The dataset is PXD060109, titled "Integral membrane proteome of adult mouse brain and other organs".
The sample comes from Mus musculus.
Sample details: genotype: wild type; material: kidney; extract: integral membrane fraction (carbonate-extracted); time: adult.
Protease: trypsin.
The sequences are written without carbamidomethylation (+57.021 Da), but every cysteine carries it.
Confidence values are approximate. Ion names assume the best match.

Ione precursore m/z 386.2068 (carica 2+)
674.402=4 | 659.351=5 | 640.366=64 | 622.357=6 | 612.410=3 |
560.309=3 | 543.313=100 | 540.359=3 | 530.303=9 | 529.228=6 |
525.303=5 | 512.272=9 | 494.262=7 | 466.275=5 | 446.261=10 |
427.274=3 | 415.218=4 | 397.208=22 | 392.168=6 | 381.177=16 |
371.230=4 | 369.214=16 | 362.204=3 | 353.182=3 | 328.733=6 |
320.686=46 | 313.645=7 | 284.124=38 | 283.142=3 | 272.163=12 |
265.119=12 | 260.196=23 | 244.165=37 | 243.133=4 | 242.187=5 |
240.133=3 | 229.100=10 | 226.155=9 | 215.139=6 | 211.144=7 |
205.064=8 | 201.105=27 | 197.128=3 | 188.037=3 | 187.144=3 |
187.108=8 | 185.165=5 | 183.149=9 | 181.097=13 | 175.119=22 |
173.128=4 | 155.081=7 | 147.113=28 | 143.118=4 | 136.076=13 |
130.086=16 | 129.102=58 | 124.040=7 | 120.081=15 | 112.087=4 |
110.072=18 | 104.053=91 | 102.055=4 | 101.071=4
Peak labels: y1 = 147.113, y2 = 260.196, y4 = 446.261, y5 = 543.313, y5^2 = 272.163, y6 = 640.366, y6^2 = 320.686, b2 = 229.100, y1-H2O = 129.102, y1-NH3 = 130.086, y2-H2O = 242.187, y3-H2O = 371.230, y5-H2O = 525.303, y6-H2O = 622.357, a2 = 201.105, internal PG = 155.081, internal EI-CO = 215.139, internal EI = 243.133, internal PGE = 284.124, internal PPGE = 381.177, internal PGEI = 397.208, internal PPGEI = 494.262, E immonium = 102.055, M immonium = 104.053
Call: MPPGEIK
Confidence: 98%
PTMs: none
Monoisotopic mass: 770.3997 Da
Mass error: -0.8 ppm
Residues the ladder does not order: G4-E5